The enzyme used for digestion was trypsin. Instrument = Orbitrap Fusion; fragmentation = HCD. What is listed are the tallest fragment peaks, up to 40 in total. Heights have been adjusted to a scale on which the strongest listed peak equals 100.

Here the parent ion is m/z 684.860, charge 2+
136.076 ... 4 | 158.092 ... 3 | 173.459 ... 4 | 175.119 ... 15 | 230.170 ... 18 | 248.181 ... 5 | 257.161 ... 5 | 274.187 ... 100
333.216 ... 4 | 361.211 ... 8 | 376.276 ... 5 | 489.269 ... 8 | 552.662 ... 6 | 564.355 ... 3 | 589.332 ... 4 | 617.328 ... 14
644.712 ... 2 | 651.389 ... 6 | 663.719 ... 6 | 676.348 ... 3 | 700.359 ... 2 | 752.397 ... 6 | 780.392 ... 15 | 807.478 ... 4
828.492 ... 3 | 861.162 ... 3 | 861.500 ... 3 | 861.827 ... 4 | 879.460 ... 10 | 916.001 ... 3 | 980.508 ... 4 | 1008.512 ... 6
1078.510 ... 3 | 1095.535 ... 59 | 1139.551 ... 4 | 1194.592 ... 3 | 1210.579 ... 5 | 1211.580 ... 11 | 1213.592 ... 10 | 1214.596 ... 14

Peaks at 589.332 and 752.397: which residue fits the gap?
The observed gap, 163.065, agrees with the residue mass of tyrosine (Y), 163.063.

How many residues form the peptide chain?
The peptide is 9 residues long.

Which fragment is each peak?
- 175.12: y_1
- 274.19: y_2
- 589.33: y_5
- 752.40: y_6
- 1008.51: y_8
- 361.21: b_1
- 489.27: b_2
- 617.33: b_3
- 780.39: b_4
- 879.46: b_5
- 980.51: b_6
- 1095.54: b_7
- 158.09: y_1-NH3
- 257.16: y_2-NH3
- 1078.51: b_7-NH3
- 333.22: a_1
- 676.35: p-NH3++
- 136.08: Y immonium
- 230.17: tag ion

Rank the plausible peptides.
[+229.1629]-MQQYVTDVR (prob. 99%)